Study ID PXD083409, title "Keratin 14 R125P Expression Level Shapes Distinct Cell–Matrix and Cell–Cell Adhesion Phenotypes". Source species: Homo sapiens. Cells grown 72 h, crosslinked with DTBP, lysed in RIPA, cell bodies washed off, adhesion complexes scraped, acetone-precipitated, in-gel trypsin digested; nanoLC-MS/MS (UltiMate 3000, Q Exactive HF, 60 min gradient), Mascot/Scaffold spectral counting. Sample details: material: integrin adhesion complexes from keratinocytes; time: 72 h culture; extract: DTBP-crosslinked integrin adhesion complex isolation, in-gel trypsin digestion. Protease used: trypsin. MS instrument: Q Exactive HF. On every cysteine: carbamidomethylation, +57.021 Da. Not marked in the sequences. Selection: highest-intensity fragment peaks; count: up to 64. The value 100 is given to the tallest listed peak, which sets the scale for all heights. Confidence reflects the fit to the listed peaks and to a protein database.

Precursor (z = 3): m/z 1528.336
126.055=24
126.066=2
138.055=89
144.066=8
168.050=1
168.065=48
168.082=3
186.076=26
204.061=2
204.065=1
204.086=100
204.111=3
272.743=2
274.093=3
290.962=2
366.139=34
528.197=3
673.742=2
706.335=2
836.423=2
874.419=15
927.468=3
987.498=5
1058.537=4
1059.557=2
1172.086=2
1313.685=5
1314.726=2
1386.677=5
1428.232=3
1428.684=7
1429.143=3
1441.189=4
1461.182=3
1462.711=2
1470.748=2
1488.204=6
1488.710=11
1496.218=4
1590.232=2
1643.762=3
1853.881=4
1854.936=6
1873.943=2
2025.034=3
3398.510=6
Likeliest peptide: NISDGFDGIPDNVDAALALPAHSYSGR with an N-glycan of about 1810 Da, composition not settled, taking the precursor as the M+1 isotope peak
Assignment confidence: strong, 90%
Other contenders: nothing close
Labelled peaks: oxonium HexNAc fragment (138.055), oxonium HexNAc fragment (144.066), oxonium HexNAc-2H2O (168.065), oxonium HexNAc-H2O (186.076), oxonium HexNAc (204.086), oxonium HexHexNAc (366.139), oxonium Hex2HexNAc (528.197), y6 (706.335), y8 (874.419), y18^2+ (927.468), y9 (987.498), y10 (1058.537), y23^2+ (1172.086), y13 (1313.685), Y0^2+ (1386.677), Y1^2+ (1488.204), Y1^2+ iso1 (1488.710), y18 (1853.881)